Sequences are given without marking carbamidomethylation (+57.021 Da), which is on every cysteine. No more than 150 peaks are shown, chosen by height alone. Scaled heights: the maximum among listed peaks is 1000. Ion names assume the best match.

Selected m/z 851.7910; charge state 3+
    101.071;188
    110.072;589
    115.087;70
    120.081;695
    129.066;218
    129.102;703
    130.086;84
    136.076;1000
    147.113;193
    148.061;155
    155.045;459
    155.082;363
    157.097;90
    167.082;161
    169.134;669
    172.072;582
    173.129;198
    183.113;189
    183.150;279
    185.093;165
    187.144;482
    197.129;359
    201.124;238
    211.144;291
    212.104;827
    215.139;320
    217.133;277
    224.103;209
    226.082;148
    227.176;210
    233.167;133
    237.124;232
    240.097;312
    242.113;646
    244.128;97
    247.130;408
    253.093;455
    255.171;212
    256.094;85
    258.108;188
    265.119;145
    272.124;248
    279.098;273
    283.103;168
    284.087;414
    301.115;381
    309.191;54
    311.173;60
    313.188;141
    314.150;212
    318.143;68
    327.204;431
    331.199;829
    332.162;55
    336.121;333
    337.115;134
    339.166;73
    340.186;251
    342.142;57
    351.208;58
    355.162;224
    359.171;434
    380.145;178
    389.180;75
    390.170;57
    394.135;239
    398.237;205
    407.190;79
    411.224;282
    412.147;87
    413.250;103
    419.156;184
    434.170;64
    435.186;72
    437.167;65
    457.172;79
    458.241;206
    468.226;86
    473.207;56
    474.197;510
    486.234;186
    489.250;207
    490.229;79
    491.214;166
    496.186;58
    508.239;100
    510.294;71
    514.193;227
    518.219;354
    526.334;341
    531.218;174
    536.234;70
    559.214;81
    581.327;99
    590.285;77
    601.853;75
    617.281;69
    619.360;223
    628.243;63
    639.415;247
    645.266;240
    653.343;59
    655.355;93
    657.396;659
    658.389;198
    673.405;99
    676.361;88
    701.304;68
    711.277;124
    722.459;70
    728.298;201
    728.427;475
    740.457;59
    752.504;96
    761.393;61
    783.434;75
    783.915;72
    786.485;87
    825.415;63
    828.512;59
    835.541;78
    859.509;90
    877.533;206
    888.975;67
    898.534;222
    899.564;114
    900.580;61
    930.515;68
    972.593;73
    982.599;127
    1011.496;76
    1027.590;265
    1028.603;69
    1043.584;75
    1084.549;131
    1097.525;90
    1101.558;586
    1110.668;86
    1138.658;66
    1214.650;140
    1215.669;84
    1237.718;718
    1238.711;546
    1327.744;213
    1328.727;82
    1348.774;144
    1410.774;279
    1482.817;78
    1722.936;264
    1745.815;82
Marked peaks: 147.11 (y1+), 331.20 (y3+), 657.40 (y6+), 728.43 (y7+), 898.53 (y9+), 1027.59 (y10+), 1237.72 (y12+), 619.36 (y12++), 1722.94 (y17+), 201.12 (b2+), 536.23 (b5+), 129.10 (y1-H2O+), 130.09 (y1-NH3+), 313.19 (y3-H2O+), 157.10 (y3-H2O++), 183.11 (b2-H2O+), 518.22 (b5-H2O+), 173.13 (a2+), 508.24 (a5+), 224.10 (internal PGS-H2O), 242.11 (internal PGS), 272.12 (internal DGV), 309.19 (internal PTK-H2O), 314.15 (internal SPF-H2O), 327.20 (internal PTK), 332.16 (internal SPF), 336.12 (internal YDG), 339.17 (internal PGSP), 340.19 (internal PLE), 380.15 (internal TYD), 389.18 (internal GSPF), 398.24 (internal APTK), 411.22 (internal PLEA), 435.19 (internal YDGV), 437.17 (internal TYDG), 486.23 (internal PGSPF), 510.29 (internal PLEAV), 581.33 (internal PLEAVA), 120.08 (Imm-F), 136.08 (Imm-Y), 1238.71 (y12+ M+1)
Rank 1: VTYDGVPVPGSPFPLEAVAPTKPSK, 0.90
Modifications: none; Elemental formula: C119H185N27O35; Calculated monoisotopic mass: 2552.3526 Da; Error: -0.6 ppm; Matched intensity: 38%; Cleavages seen: 10 of 24; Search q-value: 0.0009; From protein: Filamin-A (Flna, Q8BTM8); Position in protein: 1045-1069; Stretches of unproven order: V1-T2, Y3-G5, V6-V8, P9-F13, P14-L15, A17-V18, P20-K22, P23-S24

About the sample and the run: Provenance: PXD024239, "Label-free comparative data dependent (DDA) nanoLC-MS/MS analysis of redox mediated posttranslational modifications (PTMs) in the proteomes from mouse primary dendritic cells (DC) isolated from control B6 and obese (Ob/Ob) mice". The material is from Mus musculus. The study asks whether obesity and type 2 diabetes-like metabolic conditions increase glycation, glycoxidation and carbonylation of proteins in antigen presenting cells. Dendritic cells were isolated from leptin-deficient Ob/Ob mice and age-matched C57BL/6 controls in biological triplicates, and label-free bottom-up proteomics mapped redox-mediated post-translational modifications. Digested with trypsin. Data were collected on Q Exactive HF.